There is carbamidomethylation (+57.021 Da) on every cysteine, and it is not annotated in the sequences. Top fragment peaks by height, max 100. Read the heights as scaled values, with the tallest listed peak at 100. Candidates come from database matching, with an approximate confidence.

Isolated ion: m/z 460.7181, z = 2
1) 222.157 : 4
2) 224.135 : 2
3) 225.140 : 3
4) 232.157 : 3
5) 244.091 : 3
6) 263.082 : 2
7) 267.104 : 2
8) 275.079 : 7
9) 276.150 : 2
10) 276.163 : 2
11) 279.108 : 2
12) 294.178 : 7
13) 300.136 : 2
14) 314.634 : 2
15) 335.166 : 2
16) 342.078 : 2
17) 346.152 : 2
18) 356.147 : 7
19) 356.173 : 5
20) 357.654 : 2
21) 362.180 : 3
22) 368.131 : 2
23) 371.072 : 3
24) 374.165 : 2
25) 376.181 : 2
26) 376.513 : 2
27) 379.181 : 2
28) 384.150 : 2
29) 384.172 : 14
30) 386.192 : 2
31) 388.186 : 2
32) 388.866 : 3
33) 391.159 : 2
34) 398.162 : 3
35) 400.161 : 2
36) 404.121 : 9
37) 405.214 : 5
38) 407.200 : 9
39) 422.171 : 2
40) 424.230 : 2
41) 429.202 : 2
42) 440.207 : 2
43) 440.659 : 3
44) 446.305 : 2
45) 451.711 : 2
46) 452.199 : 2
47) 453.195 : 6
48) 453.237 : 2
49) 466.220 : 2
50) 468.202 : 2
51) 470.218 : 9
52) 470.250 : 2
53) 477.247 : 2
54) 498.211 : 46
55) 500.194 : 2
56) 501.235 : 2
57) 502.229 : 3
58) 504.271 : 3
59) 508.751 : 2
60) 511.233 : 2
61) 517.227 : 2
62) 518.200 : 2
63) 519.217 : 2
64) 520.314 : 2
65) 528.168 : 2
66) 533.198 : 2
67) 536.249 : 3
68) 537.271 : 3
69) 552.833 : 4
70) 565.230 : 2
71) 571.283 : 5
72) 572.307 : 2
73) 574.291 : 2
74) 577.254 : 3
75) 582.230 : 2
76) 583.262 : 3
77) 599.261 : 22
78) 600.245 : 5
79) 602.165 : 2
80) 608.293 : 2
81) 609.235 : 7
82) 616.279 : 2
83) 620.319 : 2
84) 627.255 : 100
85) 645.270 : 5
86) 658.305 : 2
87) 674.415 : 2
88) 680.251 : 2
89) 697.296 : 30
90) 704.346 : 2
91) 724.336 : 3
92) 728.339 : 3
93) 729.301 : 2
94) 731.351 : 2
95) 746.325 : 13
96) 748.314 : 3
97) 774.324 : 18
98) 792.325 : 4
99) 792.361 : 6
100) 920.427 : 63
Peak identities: none made
Candidate: not identified
Measured neutral mass: 919.422 Da

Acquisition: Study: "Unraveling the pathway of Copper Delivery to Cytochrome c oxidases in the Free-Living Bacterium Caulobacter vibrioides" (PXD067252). The sample analysed here came from Caulobacter vibrioides NA1000. Conditions of this sample: strain: NA1000; material: whole cells. Proteins were subjected to digestion with trypsin. The instrument in this experiment was timsTOF Pro.